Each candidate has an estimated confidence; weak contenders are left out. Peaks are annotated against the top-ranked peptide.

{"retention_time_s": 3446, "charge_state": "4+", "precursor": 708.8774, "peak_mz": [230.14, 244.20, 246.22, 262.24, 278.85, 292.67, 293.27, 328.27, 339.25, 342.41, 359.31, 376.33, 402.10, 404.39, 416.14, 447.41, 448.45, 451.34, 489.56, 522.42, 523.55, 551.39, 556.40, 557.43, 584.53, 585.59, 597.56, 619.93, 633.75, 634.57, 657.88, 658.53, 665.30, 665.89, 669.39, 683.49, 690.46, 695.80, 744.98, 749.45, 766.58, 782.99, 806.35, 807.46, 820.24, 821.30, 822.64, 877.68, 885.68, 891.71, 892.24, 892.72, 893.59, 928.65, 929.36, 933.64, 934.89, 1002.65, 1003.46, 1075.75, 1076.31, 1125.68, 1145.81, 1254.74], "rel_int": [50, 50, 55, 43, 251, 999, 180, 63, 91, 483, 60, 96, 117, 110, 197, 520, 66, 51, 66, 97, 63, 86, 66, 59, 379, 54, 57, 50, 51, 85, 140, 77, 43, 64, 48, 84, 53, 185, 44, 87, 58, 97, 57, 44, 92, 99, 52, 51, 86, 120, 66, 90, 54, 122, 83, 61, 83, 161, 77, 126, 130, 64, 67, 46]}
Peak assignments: 451.34 -> y1, 928.65 -> y14^2, 1075.75 -> y16^2, 376.33 -> b1, 447.41 -> b2, 584.53 -> b3, 292.67 -> b3^2, 683.49 -> b4, 342.41 -> b4^2, 416.14 -> b5^2, 489.56 -> b6^2, 597.56 -> b8^2, 556.40 -> a3, 820.24 -> y19^3 or y12^2, 448.45 -> b2 iso1, 585.59 -> b3 iso1
Match: (+304.21)-AAHVFFTDSCPDALFNELVK(+304.21) (50%)
Measured neutral mass: 2831.480 Da

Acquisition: Sample: Mus musculus. Sample conditions: material: cerebellum; tmt mix: wild type and Fmr1 knockout. Enzyme: trypsin. Run on Orbitrap Eclipse, fragmented with HCD. MS2 resolution: low (0.5 m/z tolerance).